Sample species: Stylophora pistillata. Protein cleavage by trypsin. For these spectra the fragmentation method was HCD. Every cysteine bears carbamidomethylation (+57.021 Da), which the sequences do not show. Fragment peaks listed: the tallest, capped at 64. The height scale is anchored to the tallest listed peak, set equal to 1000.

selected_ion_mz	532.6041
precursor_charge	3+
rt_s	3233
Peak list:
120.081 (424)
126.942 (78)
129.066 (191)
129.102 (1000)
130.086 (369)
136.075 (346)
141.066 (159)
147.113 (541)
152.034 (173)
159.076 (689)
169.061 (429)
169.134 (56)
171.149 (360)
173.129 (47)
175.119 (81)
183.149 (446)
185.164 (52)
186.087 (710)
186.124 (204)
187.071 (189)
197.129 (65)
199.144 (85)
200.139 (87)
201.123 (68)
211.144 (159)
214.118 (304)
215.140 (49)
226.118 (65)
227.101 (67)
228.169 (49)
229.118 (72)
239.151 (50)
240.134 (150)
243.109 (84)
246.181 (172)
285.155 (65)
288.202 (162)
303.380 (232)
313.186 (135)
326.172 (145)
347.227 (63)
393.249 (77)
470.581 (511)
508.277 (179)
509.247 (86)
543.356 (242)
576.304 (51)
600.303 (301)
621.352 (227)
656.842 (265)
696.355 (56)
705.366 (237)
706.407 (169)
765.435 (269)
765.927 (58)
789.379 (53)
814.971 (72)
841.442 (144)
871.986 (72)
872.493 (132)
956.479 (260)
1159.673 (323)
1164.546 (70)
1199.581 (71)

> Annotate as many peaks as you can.
y(1)-18 129.102, a(2) 159.076, y(1) 147.113, y(12)^3 470.581, b(2)-18 169.061, Imm-F 120.081, y(1)-17 130.086, Imm-Y 136.075, y(10)^2 600.303, y(11)^2 656.842, y(8) 956.479, y(12)^2 705.366, y(5) 621.352, b(2) 187.071, y(4) 508.277, y(2) 246.181, internal PID 326.172, y(7) 841.442, y(3) 393.249, y(10) 1199.581, y(3)^2 197.129, y(12)-18^2 696.355, y(2)-18 228.169

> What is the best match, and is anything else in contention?
DAPIDKDGYLDFVK
Assignment confidence: 0.99
Other candidates: none